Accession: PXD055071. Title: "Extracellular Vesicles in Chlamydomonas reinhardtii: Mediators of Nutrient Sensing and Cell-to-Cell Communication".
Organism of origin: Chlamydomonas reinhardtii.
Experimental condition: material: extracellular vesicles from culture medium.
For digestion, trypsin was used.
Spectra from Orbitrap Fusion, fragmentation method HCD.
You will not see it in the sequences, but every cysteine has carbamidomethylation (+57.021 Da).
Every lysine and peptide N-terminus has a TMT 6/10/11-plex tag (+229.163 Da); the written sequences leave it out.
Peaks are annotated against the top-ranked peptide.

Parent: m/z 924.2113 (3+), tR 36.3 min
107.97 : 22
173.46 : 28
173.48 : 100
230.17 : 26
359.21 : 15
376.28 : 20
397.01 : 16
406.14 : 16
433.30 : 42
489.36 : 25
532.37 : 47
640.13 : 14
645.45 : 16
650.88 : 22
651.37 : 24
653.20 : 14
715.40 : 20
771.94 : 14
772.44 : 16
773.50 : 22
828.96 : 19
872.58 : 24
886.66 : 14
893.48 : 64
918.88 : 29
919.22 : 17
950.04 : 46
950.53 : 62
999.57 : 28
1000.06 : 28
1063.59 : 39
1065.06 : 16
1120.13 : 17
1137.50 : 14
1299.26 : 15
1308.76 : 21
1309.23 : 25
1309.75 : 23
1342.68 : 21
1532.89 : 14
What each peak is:
376.28,y1 +K
433.30,y2 +G
532.37,y3 +V
645.45,y4 +L
773.50,y5 +Q
872.58,y6 +V
359.21,b1 +E
650.88,b7++
715.40,b8++ +E
771.94,b9++ +L
828.96,b10++ +N
893.48,b11++ +E
950.04,b12++ +I
999.57,b13++ +V
1063.59,b14++ +Q
1120.13,b15++ +L
230.17,tag ion
772.44,b9++ iso1
950.53,b12++ iso1
Best match: EVLQKEDELNEIVQLVGK
Conf.: confident, 99%
Mods: only the fixed ones | Formula: C115[13C]12H215N26[15N]3O38 | Calculated monoisotopic mass: 2769.6096 Da | Backbone bonds with an ion: 12 of 17 | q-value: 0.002 | Protein's organism: Chlamydomonas reinhardtii